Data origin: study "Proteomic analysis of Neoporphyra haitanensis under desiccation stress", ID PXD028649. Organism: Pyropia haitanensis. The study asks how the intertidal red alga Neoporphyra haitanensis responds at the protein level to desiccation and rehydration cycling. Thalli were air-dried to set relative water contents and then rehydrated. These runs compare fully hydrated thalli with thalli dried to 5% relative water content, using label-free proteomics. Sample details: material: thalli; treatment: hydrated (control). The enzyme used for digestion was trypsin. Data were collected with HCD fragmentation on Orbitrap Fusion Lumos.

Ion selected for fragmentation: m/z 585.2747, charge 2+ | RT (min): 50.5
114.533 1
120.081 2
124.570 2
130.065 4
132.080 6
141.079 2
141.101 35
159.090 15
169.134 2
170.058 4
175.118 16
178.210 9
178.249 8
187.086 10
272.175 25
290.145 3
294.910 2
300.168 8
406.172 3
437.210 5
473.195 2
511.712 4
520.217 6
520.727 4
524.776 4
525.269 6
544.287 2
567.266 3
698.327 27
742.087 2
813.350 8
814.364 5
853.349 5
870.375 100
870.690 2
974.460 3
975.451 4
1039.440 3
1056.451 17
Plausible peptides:
  LWGDNFFDR 0.99
Modifications: none | Molecular formula: C55H72N14O15 | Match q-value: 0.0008 | Stretches of unproven order: N5-F6
Annotation: [(120.081, "imm. F"), (159.090, "imm. W"), (175.118, "y(1)"), (272.175, "a(2)"), (290.145, "y(2)"), (300.168, "b(2)"), (437.210, "y(3)"), (520.217, "y(8)-NH3++"), (567.266, "y(4)-NH3"), (698.327, "y(5)"), (813.350, "y(6)"), (853.349, "y(7)-NH3"), (870.375, "y(7)"), (1039.440, "y(8)-NH3"), (1056.451, "y(8)")]